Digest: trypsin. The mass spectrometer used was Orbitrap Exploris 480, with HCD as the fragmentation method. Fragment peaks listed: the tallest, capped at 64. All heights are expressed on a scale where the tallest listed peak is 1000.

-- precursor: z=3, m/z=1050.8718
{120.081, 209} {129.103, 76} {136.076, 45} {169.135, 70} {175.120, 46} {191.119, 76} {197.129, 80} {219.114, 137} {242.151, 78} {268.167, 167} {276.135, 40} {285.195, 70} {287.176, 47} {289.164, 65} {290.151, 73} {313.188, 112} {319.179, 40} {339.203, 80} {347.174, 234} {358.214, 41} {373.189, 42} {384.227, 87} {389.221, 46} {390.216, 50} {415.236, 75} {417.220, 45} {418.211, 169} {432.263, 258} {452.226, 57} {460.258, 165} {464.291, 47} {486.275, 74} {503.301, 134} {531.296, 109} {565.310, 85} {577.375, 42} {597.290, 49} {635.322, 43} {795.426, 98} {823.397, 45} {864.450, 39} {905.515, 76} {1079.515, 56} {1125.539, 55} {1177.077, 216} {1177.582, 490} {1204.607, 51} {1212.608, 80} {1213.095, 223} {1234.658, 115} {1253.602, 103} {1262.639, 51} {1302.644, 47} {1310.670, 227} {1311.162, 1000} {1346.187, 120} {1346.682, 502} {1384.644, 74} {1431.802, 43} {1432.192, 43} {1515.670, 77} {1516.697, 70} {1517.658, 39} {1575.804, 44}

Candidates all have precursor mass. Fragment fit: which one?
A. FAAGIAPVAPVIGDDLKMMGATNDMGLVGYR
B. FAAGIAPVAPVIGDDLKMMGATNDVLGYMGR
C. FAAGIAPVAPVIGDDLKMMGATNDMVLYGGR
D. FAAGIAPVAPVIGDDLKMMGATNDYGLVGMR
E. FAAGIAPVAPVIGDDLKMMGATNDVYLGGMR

Answer: C

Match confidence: 99%
Peak labels:
1177.58	y22²⁺ M+1
432.26	a5
347.17	b4
1310.67	y25²⁺
1177.08	y22²⁺
120.08	Imm-F
268.17	int(APV)
460.26	b5
219.11	b2
503.30	a6
1346.19	y26²⁺
313.19	int(AAGI)
531.30	b6
1253.60	y12
795.43	y7
565.31	y5
339.20	int(GIAP)
1212.61	y23²⁺
242.15	int(AGI)
1515.67	y14
191.12	a2
1384.64	y13
290.15	b3
289.16	y3
452.23	y4
1125.54	y10
597.29	int(PVIGDD)
464.29	int(PVAPV)
175.12	y1
136.08	Imm-Y
1575.80	parent²⁺
577.38	int(PVAPVI)
319.18	a4